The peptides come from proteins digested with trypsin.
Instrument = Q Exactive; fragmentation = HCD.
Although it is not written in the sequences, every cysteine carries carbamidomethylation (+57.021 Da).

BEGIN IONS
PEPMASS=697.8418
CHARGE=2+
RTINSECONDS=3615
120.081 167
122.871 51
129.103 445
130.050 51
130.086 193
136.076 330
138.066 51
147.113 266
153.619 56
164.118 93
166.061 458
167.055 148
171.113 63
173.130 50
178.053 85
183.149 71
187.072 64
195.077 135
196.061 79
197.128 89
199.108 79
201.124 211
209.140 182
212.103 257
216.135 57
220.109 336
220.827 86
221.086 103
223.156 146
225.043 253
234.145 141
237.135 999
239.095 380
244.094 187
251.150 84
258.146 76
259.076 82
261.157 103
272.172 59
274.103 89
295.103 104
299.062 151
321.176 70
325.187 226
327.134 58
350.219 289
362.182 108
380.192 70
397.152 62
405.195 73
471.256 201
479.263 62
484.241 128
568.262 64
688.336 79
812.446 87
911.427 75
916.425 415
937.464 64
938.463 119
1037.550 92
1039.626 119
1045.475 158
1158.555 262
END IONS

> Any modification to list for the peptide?
No modification to report.

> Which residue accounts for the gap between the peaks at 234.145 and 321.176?
Here the gap is 87.031, a match for serine (S) with its residue mass of 87.032.

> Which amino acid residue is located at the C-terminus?
Lysine [K].

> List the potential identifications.
VHIEPMGFYSSK (near certain)

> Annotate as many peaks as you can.
- imm. F, 120.081
- y1-18, 129.103
- y1-17, 130.086
- imm. Y, 136.076
- y1, 147.113
- a2, 209.140
- y2-18, 216.135
- y2, 234.145
- b2, 237.135
- y3, 321.176
- b3, 350.219
- int HIE-18, 362.182
- int HIE, 380.192
- b4, 479.263
- y4, 484.241
- y6, 688.336
- y8, 916.425
- y9, 1045.475
- y10, 1158.555

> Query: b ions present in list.
b2, b3 and b4.